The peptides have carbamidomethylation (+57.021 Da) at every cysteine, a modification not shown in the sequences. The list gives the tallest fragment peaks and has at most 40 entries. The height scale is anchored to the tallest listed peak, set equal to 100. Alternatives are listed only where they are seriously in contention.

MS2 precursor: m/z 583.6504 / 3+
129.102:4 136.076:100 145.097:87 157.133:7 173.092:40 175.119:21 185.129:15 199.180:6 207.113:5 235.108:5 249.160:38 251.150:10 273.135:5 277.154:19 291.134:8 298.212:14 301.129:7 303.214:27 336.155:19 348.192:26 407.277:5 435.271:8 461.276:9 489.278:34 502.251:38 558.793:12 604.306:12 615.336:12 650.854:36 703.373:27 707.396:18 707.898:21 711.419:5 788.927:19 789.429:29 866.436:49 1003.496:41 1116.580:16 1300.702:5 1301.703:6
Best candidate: TAYIALLHYVDGEKR
Confidence: secure
Competing matches: none
Calculated monoisotopic mass: 1747.9257 Da | Error: +2.1 ppm | Cleavages seen: 12 of 14 | Protein match: Large ribosomal subunit protein uL2 (rplB, A3DJH5) | Taxon: Acetivibrio thermocellus | Order not shown by the fragments: T1-A2, G12-E13
Interpreted peaks:
129.102 4 unknown
136.076 100 imm(Y)
145.097 87 a2
157.133 7 internal IA-28
173.092 40 b2
175.119 21 y1
185.129 15 internal IA
199.180 6 unknown
207.113 5 internal AY-28
235.108 5 internal AY
249.160 38 internal YI-28
251.150 10 internal LH
273.135 5 internal HY-28
277.154 19 internal YI
291.134 8 unknown
298.212 14 internal IAL
301.129 7 internal HY
303.214 27 y2
336.155 19 b3
348.192 26 internal AYI
407.277 5 unknown
435.271 8 internal ALLH
461.276 9 internal YIAL
489.278 34 y4
502.251 38 y8(2+)
558.793 12 y9(2+)
604.306 12 y5
615.336 12 y10(2+)
650.854 36 y11(2+)
703.373 27 y6
707.396 18 y12(2+)
707.898 21 y12(2+)+i
711.419 5 unknown
788.927 19 y13(2+)
789.429 29 y13(2+)+i
866.436 49 y7
1003.496 41 y8
1116.580 16 y9
1300.702 5 y11
1301.703 6 y11+i

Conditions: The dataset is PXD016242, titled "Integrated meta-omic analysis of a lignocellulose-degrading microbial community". The sample: organism: SEM1b microbial consortium (Ruminiclostridium thermocellum, Coprothermobacter proteolyticus, Methanothermobacter thermautotrophicus and others); material: cells from culture; medium: spruce cellulose medium; time: 13 h. Digestion of the proteins employed trypsin. MS instrument: Q Exactive | fragmentation: HCD.